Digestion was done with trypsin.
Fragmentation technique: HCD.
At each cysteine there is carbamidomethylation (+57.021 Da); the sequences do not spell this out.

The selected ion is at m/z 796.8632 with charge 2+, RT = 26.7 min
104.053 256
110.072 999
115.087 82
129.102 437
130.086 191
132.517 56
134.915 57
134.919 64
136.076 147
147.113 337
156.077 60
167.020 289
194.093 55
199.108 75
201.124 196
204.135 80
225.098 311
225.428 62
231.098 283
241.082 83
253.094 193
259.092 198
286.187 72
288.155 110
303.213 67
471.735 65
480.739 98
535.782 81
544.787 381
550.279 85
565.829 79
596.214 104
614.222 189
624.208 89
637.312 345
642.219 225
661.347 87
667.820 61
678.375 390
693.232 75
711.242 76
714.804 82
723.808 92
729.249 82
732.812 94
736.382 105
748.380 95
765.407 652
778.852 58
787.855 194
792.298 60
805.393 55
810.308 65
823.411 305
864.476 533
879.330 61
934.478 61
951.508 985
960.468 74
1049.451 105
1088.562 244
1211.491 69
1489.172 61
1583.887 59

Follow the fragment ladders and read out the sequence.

The precursor has m/z 796.8632 and charge 2+, which gives a neutral mass of 1591.712 Da.

y ions read from the C-terminal end; the starting point is water plus a proton (19.018):
y1 147.113: +128.095 = K
y2 303.213: +156.100 = R
y ion 678.375: +375.162 = a gap, left open
y ion 765.407: +87.032 = S
y ion 864.476: +99.069 = V
y ion 951.508: +87.032 = S
y ion 1088.562: +137.054 = H
Gap from the last y ion to MH+: 504.16 = a gap, left open

For the b series, read from the N-terminus and start from a proton (1.007):
b2 259.092: +258.085 = possibly E + E
b ion 642.219: +383.127 = a gap, left open
b ion 729.249: +87.030 = S

From b 259.092, y 1088.562 and the neutral mass: 246.07 = possibly D + M (order not shown)

These singly charged ions give only part of the sequence: [258.085][246.07]HSVS[375.162]RK.

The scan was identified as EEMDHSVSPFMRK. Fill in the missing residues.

- EE: calculated 258.085, observed 258.085
- MD: calculated 246.067, observed 246.07
- PFM: calculated 375.162, observed 375.162
Peptide mass: 1591.712 Da (calculated).

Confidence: 99%
Fragment matches:
- 104.05: imm(M)
- 110.07: imm(H)
- 129.10: y(1)-H2O
- 130.09: y(1)-NH3
- 147.11: y(1)
- 225.10: HS internal
- 231.10: a(2)
- 241.08: b(2)-H2O
- 253.09: DH internal
- 259.09: b(2)
- 286.19: y(2)-NH3
- 303.21: y(2)
- 535.78: y(9)-H2O++
- 544.79: y(9)++
- 614.22: a(5)
- 624.21: b(5)-H2O
- 642.22: b(5)
- 661.35: y(5)-NH3
- 667.82: y(11)++
- 678.38: y(5)
- 711.24: b(6)-H2O
- 714.80: b(12)-H2O++
- 723.81: b(12)++
- 729.25: b(6)
- 748.38: y(6)-NH3
- 765.41: y(6)
- 787.86: parent-H2O++
- 810.31: b(7)-H2O
- 864.48: y(7)
- 934.48: y(8)-NH3
- 951.51: y(8)
- 1088.56: y(9)